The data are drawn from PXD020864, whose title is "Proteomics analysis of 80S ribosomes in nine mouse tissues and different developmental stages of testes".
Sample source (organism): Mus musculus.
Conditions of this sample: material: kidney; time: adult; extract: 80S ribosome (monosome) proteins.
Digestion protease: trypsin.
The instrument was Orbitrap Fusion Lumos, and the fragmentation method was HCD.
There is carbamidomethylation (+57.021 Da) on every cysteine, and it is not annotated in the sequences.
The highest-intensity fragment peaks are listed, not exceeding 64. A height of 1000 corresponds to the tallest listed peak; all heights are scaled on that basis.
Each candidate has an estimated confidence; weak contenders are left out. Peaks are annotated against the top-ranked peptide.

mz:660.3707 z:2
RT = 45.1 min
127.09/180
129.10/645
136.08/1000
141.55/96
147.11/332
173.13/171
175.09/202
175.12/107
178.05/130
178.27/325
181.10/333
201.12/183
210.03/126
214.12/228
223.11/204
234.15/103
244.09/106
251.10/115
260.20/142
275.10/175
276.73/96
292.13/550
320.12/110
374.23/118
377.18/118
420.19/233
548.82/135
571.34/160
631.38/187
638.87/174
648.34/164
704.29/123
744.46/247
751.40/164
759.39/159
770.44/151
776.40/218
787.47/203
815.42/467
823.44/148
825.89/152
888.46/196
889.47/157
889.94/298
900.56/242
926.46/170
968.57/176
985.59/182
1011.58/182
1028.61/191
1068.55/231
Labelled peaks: y1 +K at 147.11 | y2 +L at 260.20 | y3 +N at 374.23 | y6 +IK(carb)E at 787.47 | y7 +L at 900.56 | y8 +Q at 1028.61 | b2 +YQ at 292.13 | b3 +Q at 420.19 | y1-H2O at 129.10 | y6-NH3 at 770.44 | y8-NH3 at 1011.58 | b2-NH3 at 275.10 | imm(Y) at 136.08
Match: YQQLIK(carb)ENLK (prob. 0.55)
Measured neutral mass: 1318.727 Da